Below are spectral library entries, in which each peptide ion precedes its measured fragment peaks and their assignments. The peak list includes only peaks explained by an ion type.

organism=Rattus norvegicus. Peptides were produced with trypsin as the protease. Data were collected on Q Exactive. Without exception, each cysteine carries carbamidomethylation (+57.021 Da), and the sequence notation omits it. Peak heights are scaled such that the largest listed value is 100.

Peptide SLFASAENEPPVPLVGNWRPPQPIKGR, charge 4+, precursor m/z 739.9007
211.143 12 int. PL
219.111 2 int. FA
226.083 3 int. EN-H2O
244.093 5 int. EN
294.183 10 int. PPV
306.144 2 int. FAS
310.212 3 int. VPL
341.143 2 int. NEP
348.193 11 b3
401.221 2 b4-H2O
419.227 4 b4
446.771 2 y8²⁺
488.257 4 b5-H2O
504.323 2 int. PPVPL
524.828 2 y9²⁺
559.291 3 b6-H2O
570.369 5 y5
572.338 21 y15³⁺
577.304 2 b6
617.860 5 y10²⁺
670.059 51 y18³⁺
674.887 6 y11²⁺
694.889 2 y12-NH3²⁺
703.391 42 y12²⁺
706.339 3 b7
744.407 2 y13-NH3²⁺
752.934 38 y13²⁺
809.473 12 y14²⁺
820.375 2 b8
849.487 6 y15-NH3²⁺
858.003 100 y15²⁺
892.543 8 y8
907.525 4 y16²⁺
931.417 5 b9-H2O
949.412 16 b9
956.049 23 y17²⁺
996.062 2 y18-NH3²⁺
1004.579 33 y18²⁺
1046.488 2 b10
1126.133 2 y20²⁺
1242.606 2 b12
Chance of being right: 0.99

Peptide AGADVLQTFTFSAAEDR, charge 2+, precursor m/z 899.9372
175.118 86 y1
315.129 89 b4
386.202 94 a5
414.201 41 b5
795.357 34 y7
896.425 31 y8
1043.471 100 y9
1144.522 53 y10
1272.581 51 y11
1385.669 50 y12
Chance of being right: 0.99